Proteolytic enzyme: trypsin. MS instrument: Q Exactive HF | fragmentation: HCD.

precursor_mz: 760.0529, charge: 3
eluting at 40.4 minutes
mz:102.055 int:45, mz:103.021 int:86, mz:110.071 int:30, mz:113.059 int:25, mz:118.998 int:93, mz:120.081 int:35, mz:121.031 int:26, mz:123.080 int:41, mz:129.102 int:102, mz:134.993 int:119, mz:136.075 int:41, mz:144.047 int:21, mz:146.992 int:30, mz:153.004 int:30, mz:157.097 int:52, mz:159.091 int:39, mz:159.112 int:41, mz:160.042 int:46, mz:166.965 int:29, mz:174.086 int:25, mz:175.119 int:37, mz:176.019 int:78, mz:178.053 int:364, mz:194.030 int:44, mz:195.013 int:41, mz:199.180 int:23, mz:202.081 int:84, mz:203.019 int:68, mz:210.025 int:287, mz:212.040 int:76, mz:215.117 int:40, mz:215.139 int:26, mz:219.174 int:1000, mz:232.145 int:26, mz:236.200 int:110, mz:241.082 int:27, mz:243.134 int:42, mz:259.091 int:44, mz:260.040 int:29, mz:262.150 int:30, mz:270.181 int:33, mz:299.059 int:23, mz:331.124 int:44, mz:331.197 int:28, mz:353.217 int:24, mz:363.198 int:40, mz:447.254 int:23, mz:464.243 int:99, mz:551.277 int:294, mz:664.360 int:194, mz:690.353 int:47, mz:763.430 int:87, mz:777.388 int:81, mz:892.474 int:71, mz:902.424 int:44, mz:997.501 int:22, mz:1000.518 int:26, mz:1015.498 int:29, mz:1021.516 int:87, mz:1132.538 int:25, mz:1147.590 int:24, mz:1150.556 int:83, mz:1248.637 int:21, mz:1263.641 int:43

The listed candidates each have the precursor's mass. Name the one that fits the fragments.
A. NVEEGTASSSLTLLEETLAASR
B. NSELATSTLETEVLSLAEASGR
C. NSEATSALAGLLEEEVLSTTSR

C, peptide NSEATSALAGLLEEEVLSTTSR.

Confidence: high, 99%
Interpreted peaks:
102.055 → E immonium
174.086 → a2
175.119 → y1
202.081 → b2
262.150 → y2
331.124 → b3
363.198 → y3
464.243 → y4
551.277 → y5
664.360 → y6
763.430 → y7
892.474 → y8
902.424 → b10
997.501 → b11-H2O
1015.498 → b11
1021.516 → y9
1132.538 → y10-H2O
1150.556 → y10
1263.641 → y11